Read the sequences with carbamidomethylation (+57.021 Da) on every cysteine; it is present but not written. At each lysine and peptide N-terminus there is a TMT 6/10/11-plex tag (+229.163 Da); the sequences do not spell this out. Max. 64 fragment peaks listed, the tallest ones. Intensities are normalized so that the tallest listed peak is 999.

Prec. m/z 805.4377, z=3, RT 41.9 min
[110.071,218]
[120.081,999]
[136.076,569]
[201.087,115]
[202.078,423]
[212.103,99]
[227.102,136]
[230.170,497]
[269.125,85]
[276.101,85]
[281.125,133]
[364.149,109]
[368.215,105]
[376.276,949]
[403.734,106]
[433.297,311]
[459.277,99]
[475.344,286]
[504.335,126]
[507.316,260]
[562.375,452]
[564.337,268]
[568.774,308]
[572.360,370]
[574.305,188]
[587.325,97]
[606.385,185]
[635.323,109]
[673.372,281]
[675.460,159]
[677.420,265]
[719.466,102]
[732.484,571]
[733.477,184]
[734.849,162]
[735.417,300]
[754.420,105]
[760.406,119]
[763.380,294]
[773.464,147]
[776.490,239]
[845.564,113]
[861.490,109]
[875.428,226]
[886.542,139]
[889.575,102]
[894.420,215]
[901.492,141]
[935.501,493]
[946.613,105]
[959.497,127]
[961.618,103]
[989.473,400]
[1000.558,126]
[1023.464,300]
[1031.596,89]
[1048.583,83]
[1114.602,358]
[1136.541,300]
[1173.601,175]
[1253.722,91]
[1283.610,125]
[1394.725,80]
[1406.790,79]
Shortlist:
1) SEQVSDNFFNATLGLSVK | firm
Modifications: only the fixed ones
Mass error: +0.7 ppm
Intensity explained: 39%
Annotated peaks: imm(F) at 120.081; tag ion at 230.170; y1 at 376.276; y2 at 475.344; y3 at 562.375; b3 at 574.305; b4 at 673.372; y4 at 675.460; y5 at 732.484; b5 at 760.406; y6 at 845.564; b6 at 875.428; y7 at 946.613; b7 at 989.473; b8 at 1136.541; b9 at 1283.610

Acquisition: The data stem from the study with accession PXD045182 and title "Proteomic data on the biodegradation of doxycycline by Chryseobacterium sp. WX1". Derived from Chryseobacterium sp. P567. Experimental condition: strain: WX1; material: cells; time: 24 h; medium: doxycycline degradation medium. For digestion, trypsin was used. Spectra were acquired by HCD fragmentation; the instrument was Orbitrap Exploris 480.